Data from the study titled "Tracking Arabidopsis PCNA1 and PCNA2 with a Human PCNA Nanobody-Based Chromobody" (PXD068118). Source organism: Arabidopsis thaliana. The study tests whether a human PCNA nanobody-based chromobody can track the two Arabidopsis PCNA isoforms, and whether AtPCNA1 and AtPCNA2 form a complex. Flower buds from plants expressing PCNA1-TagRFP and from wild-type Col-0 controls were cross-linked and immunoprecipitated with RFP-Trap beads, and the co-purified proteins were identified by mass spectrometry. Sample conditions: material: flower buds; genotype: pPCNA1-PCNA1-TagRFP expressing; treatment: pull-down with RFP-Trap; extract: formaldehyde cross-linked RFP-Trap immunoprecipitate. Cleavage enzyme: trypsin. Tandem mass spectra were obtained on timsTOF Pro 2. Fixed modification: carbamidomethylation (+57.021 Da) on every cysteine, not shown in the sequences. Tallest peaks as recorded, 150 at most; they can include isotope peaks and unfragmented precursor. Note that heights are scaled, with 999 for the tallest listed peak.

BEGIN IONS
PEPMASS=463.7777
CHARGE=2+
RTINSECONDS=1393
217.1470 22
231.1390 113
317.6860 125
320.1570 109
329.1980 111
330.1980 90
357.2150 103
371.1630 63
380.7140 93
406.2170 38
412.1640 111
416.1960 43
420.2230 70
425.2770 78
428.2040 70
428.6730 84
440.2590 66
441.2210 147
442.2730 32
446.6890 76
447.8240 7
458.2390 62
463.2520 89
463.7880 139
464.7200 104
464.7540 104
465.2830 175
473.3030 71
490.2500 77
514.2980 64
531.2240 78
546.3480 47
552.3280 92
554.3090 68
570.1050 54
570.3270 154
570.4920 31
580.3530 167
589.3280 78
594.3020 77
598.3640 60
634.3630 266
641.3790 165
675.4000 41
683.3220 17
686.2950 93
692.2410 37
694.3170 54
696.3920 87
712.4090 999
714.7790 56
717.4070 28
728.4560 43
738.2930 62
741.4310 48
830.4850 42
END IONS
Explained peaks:
- y3 +PGR, 329.1980
- y4 +I, 442.2730
- y5 +Q, 570.3270
- y6 +A, 641.3790
- y7 +A, 712.4090
- b4, 357.2150
- b6 +QI, 598.3640
- b6-H2O, 580.3530
Shortlist:
1) TLAAQIPGR, probability 95%
Modifications: none
Molecular formula: C40H71N13O12
Theoretical neutral mass: 925.5345 Da
Precursor mass error: +6.8 ppm
Matched intensity: 33%
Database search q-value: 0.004
Precursor neutral mass: 925.541 Da